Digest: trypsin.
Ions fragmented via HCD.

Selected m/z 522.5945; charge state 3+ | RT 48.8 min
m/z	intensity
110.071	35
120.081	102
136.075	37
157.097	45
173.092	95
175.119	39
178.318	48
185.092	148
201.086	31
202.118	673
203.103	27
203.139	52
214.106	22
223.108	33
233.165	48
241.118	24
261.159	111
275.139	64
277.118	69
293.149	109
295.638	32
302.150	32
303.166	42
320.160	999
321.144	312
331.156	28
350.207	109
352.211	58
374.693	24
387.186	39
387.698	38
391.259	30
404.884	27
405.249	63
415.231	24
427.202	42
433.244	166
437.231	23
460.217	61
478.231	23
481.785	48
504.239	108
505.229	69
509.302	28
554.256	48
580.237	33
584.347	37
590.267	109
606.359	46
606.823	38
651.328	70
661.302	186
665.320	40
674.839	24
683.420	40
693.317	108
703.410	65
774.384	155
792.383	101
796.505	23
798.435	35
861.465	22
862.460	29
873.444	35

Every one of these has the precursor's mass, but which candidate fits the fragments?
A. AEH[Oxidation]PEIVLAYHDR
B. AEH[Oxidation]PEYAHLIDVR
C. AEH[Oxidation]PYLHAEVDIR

AEH[Oxidation]PEIVLAYHDR, listed as A. Counting the matched b and y ions gives 16 for A, 4 for B and 4 for C.

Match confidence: 90%
What each peak is: 175.119 -> y1+; 427.202 -> y3+; 214.106 -> y3++; 590.267 -> y4+; 295.638 -> y4++; 661.302 -> y5+; 331.156 -> y5++; 774.384 -> y6+; 387.698 -> y6++; 873.444 -> y7+; 437.231 -> y7++; 606.823 -> y10++; 404.884 -> y10+++; 201.086 -> b2+; 580.237 -> b5+; 693.317 -> b6+; 792.383 -> b7+; 674.839 -> y11-NH3++; 173.092 -> a2+; 665.320 -> a6+; 110.071 -> imm. H; 136.075 -> imm. Y